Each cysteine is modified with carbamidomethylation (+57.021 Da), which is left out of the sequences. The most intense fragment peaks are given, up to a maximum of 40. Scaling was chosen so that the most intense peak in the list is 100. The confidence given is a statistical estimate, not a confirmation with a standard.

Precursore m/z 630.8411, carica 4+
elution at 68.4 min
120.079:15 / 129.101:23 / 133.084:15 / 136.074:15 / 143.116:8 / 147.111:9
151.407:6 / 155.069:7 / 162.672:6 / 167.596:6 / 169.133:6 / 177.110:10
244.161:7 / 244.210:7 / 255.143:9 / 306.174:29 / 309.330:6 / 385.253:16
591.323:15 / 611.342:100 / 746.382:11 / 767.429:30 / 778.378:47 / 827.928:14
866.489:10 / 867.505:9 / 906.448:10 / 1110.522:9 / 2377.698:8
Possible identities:
1) GIM(ox)KPRPVSQAMQDVVGVPEIPR: strong, 85%
2) something else: very weak, 15%
Modified residues: oxidation on M3 | Formula: C109H186N32O32S2 | Matched intensity: 57% | Cleavages seen: 6 of 22 | Observed mass: 2519.335 Da | Order not fixed by the main ion series: G1-A11, M12-D14, G17-V18, P19-E20, I21-R23
Explained peaks: y5 at 611.342; b14++ at 778.378; y7 at 767.429; y5++ at 306.174; y3 at 385.253; b11++ at 591.323; y8 at 866.489; y2-NH3 at 255.143; a2 at 143.116

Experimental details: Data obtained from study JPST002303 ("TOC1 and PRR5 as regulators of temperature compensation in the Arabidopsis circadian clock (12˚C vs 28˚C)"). The sample analysed here came from Arabidopsis thaliana. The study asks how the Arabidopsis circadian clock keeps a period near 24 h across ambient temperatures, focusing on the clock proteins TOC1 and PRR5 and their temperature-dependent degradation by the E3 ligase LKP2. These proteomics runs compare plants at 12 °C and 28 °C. The protease here was trypsin. MS2 spectra: HCD, acquired on Orbitrap Exploris 480.